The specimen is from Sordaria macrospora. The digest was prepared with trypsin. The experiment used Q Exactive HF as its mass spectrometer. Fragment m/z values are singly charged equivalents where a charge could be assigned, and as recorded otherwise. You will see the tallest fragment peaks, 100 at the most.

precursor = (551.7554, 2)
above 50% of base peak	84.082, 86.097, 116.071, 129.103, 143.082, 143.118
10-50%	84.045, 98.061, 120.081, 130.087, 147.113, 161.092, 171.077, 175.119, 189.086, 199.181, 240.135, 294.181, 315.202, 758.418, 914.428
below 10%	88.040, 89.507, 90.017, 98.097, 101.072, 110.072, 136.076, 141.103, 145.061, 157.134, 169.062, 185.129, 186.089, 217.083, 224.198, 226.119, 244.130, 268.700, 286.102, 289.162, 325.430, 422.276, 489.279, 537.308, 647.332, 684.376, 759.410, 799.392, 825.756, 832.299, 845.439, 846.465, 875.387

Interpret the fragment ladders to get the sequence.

Since the precursor at m/z 551.7554 has charge 2+, its neutral mass is 1101.496 Da.

y-ion series, C-terminus onward, starting at 19.018 (water plus a proton):
y1 147.113: +128.095 = K
y2 294.181: +147.068 = F
y3 422.276: +128.095 = K
y4 537.308: +115.032 = D
y5 684.376: +147.068 = F
y6 799.392: +115.016 = D
y7 914.428: +115.036 = D
From the last y ion to the whole peptide (MH+): 188.08 = a mass that would fit G + M, or S + T

That gives [gap 188.08]DDFDKFK; these steps do not settle the rest.

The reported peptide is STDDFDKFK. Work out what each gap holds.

The gap of 188.08 is ST, calculated 188.080.
Whole peptide: calculated 1101.498 Da, measured 1101.496.

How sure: 0.99
Assigned peaks: 129.103 = y1-18, 84.082 = Imm-K-17, 161.092 = a2, 189.086 = b2, 120.081 = Imm-F, 147.113 = y1, 171.077 = b2-18, 130.087 = y1-17, 294.181 = y2, 914.428 = y7, 286.102 = b3-18, 684.376 = y5, 422.276 = y3, 799.392 = y6, 88.040 = Imm-D, 537.308 = y4